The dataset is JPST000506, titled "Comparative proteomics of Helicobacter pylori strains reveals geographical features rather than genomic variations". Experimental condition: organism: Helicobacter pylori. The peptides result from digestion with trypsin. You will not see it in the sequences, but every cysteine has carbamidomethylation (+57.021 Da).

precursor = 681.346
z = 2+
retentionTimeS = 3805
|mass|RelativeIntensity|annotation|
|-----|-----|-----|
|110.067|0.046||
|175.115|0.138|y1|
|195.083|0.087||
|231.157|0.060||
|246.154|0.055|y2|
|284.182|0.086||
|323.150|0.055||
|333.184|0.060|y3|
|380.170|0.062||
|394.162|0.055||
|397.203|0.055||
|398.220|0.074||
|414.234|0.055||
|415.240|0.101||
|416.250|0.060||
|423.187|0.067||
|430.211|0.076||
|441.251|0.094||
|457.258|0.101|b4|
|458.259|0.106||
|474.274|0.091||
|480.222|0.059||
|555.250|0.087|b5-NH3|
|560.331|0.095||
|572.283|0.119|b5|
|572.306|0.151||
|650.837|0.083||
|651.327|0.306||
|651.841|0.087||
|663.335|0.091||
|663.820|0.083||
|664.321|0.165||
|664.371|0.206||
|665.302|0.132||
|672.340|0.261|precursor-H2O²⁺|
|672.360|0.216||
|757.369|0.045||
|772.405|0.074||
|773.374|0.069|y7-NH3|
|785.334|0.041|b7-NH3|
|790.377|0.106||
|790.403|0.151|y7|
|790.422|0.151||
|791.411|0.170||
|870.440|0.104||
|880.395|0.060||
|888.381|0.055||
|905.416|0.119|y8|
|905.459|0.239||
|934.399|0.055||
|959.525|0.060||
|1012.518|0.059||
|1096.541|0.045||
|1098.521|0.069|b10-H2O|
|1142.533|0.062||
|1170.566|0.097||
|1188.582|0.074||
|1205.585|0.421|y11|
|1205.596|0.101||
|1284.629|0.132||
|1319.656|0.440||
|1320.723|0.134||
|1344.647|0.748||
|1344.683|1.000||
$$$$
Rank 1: RGSRDETINSAR (highly likely, 90%)
Modified residues: none | Explained intensity: 20% | Bond coverage: 6 of 11 | Source protein: 36 kDa antigen (HP_1488, P94851) | Protein positions: 105-116 | Observed mass: 1360.677 Da